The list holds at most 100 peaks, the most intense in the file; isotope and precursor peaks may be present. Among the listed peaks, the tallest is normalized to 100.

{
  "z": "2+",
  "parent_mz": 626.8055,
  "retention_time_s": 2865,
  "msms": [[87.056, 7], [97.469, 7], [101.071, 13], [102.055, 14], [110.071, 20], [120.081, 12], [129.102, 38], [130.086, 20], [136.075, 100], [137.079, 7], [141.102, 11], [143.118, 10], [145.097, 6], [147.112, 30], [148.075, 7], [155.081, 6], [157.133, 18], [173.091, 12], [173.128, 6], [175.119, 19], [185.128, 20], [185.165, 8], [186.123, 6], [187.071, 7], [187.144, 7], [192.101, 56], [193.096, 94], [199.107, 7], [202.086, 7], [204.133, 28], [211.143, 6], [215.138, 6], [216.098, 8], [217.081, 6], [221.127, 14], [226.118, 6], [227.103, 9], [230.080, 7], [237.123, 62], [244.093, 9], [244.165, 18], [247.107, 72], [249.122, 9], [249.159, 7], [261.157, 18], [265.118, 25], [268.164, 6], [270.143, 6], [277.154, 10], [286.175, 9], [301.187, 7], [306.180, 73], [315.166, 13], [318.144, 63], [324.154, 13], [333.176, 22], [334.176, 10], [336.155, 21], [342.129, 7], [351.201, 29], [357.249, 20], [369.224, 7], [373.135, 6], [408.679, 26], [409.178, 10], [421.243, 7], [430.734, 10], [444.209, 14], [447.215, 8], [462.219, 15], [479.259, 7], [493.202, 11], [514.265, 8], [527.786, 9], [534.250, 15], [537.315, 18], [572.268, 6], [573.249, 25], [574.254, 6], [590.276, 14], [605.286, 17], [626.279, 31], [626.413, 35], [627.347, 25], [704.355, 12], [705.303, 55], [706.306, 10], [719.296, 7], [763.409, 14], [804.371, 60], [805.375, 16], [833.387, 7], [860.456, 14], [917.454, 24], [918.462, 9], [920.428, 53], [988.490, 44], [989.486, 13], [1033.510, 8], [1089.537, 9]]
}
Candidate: YTALVDQEE[+57.0215]K - 75%; else something else - 25%
Neutral mass: 1251.596 Da
Peak annotations: immonium Y (136.075) | b2-H2O (247.107) | b3-H2O (318.144) | a2 (237.123) | y6 (804.371) | y5 (705.303) | b8 (920.428) | y8 (988.490) | y1-H2O (129.102) | y1 (147.112) | b2 (265.118) | y4-NH3 (573.249) | y7 (917.454) | y2 (333.176) | b3 (336.155) | y1-NH3 (130.086) | internal AL (185.128) | internal AL-CO (157.133) | y6 isotope (805.375) | y3 (462.219) | immonium E (102.055) | y3-H2O (444.209) | y4 (590.276) | y2-H2O (315.166) | immonium Q (101.071) | y8 isotope (989.486) | internal TA (173.091) | y5 isotope (706.306) | internal DQ (244.093) | y7 isotope (918.462) | internal TAL (286.175) | y9 (1089.537) | internal DQ-CO (216.098) | immonium Y isotope (137.079) | y4-NH3 isotope (574.254) | y4-H2O (572.268) | internal TA-H2O (155.081) | internal DQE (373.135) | internal TAL-H2O (268.164) | internal TA-CO (145.097)

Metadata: Sampled organism(s): Mus musculus. Recorded for this sample: genotype: wild type. The peptides result from digestion with trypsin. Spectra were acquired by HCD fragmentation; the instrument was Q Exactive Plus.